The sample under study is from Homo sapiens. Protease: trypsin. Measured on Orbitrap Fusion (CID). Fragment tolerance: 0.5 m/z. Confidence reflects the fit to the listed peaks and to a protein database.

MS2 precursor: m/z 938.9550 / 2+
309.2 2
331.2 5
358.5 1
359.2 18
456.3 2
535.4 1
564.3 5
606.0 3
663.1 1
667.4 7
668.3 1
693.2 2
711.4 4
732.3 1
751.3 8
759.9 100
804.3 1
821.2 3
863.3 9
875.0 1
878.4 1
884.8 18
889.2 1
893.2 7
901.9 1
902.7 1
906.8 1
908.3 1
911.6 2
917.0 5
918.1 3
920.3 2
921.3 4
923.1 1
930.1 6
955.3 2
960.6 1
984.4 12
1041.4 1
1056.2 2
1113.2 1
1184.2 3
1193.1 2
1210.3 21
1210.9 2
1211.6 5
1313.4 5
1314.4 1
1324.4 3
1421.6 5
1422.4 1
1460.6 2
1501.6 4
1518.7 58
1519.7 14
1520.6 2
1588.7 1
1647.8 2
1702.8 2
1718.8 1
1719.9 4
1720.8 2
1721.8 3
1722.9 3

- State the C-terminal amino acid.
  Residue: arginine (R).

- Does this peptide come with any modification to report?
  Yes, this peptide carries a TMT 6/10/11-plex tag on the N-terminus.

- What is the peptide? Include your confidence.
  {"[TMT6plex]-EPPNPEYQEFQNR": 0.99}

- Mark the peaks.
  - y4, 564.3
- y5, 693.2
- y6, 821.2
- y7, 984.4
- y9, 1210.3
- y9 2+, 606.0
- y10, 1324.4
- y11, 1421.6
- y11 2+, 711.4
- y12, 1518.7
- y12 2+, 759.9
- b1, 359.2
- b2, 456.3
- b4, 667.4
- b6, 893.2
- b8, 1184.2
- b9, 1313.4
- b10, 1460.6
- b11, 1588.7
- y12-NH3, 1501.6
- a1, 331.2
- parent-H2O 2+, 930.1
- b4 M+1, 668.3
- b9 M+1, 1314.4
- y11 M+1, 1422.4
- y12 M+1, 1519.7

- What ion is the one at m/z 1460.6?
  Peak at m/z 1460.6, assigned b10: the first 10 residues (EPPNPEYQEF), charge 1+.